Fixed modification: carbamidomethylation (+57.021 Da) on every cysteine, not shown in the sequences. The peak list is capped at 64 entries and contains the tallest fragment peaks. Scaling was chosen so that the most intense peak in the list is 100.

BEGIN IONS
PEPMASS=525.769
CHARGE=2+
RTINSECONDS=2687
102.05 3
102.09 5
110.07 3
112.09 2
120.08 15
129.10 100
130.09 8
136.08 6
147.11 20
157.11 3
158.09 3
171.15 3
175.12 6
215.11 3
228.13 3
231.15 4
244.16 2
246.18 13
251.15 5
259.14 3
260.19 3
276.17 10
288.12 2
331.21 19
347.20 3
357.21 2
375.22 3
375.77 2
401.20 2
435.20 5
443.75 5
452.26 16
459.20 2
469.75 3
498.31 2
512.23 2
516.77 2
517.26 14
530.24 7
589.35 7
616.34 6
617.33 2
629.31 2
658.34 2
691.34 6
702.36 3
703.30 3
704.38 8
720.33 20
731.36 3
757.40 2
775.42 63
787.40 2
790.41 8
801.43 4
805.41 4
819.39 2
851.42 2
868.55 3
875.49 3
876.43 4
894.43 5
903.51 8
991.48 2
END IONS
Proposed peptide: RYDLGDVGR 99%
PTMs: none | Matched intensity: 20% | Cleavages seen: 5 of 8 | Observed mass: 1049.523 Da | Order not fixed by the main ion series: L4-D6, V7-G8
Fragment assignments: 720.33 is b6; 331.21 is y3; 517.26 is precursor-NH3^2; 175.12 is y1; 616.34 is y6; 136.08 is imm. Y; 435.20 is b3; 894.43 is y8; 158.09 is y1-NH3; 731.36 is y7; 703.30 is b6-NH3; 215.11 is y2-NH3; 157.11 is y1-H2O; 112.09 is imm. R-NH3; 401.20 is b7-H2O^2
Likely interfering peptide: FKADTLEVK/2 at m/z 525.79, with 147.11 is y1; 246.18 is y2; 276.17 is b2; 347.20 is b3; 375.22 is y3; 589.35 is y5; 704.38 is y6; 775.42 is y7; 805.41 is b7; 903.51 is y8

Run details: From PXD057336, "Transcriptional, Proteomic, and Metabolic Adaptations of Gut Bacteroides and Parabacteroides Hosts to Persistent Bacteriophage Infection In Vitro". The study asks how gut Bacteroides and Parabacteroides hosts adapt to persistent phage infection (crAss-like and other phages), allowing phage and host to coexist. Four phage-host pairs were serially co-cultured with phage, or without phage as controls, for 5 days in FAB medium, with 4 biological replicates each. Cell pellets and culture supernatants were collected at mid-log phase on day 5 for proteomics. The sample was digested using trypsin. Measured on Orbitrap Exploris 480 (HCD).